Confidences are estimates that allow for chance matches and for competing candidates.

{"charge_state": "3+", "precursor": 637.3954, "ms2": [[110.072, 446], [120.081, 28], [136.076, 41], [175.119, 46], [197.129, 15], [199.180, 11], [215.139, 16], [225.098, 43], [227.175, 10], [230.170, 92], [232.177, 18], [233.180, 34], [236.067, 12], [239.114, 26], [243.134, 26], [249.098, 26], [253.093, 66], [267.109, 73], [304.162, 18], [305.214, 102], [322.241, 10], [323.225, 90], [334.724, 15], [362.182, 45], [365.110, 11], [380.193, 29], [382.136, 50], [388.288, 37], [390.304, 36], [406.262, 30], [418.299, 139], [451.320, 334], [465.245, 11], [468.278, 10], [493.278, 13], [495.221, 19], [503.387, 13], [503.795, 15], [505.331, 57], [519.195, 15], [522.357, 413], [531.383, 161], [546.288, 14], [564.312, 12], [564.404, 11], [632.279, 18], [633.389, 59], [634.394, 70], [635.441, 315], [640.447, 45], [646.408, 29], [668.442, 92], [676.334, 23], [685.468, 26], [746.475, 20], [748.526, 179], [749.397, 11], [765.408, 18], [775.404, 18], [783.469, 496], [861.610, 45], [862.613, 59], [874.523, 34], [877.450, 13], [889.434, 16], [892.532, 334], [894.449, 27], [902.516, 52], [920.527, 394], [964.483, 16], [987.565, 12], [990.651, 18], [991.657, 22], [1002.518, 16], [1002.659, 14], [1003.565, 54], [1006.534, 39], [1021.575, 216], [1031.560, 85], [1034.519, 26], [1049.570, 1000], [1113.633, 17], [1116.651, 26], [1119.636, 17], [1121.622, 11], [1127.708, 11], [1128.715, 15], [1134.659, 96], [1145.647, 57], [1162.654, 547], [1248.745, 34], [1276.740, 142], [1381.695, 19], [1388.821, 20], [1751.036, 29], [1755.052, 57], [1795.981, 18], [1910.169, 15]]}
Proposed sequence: [+304.2071]-LLHDHELLLAK[+304.2071]
P(correct): 0.99
Molecular formula: C76[13C]14H150N18[15N]4O22
Calculated mass: 1909.1646 Da
Mass error: -0.1 ppm
Share of listed intensity explained: 79%
Bonds covered: 10 of 10
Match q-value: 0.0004
Protein match: LOW QUALITY PROTEIN: coiled-coil domain-containing protein 141 (CCDC141, A0A9F2N2T5)
Protein positions: 63-73
Organism: Python bivittatus
Precursor neutral mass: 1909.164 Da
Order not fixed by the main ion series: none
Peak labels: {"1049.570": "b6", "1162.654": "b7", "783.469": "b4", "110.072": "immonium H", "522.357": "y2", "920.527": "b5", "451.320": "y1", "892.532": "a5", "635.441": "y3", "1021.575": "a6", "748.526": "y4", "531.383": "b2", "418.299": "b1", "305.214": "whole tag", "1134.659": "a7", "668.442": "b3", "1031.560": "b6-H2O", "267.109": "internal-HE", "253.093": "internal-HD", "505.331": "y2-NH3", "902.516": "b5-H2O", "382.136": "internal-DHE", "362.182": "internal-HEL-H2O", "640.447": "a3", "861.610": "y5", "225.098": "internal-HD-CO", "390.304": "a1", "380.193": "internal-HEL", "249.098": "internal-HE-H2O", "243.134": "internal-EL", "239.114": "internal-HE-CO", "991.657": "y6 M+1", "1388.821": "b9", "495.221": "internal-DHEL", "990.651": "y6", "215.139": "internal-EL-CO", "1910.169": "precursor", "334.724": "b3 2+", "519.195": "internal-HDHE", "1128.715": "y7 M+1", "493.278": "internal-HELL", "503.387": "a2", "199.180": "internal-LL-CO", "1127.708": "y7", "227.175": "internal-LL"}

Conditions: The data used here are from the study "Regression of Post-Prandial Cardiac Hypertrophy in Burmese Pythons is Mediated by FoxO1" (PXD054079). Biological source: Python bivittatus. Experimental condition: material: heart ventricle tissue; mixed: pooled feeding timepoints (TMT multiplex). Proteolytic enzyme: trypsin. The instrument in this experiment was Q Exactive HF-X. Peaks come from MaxQuant's processed lists, in which most multiply charged fragments are given as 1+.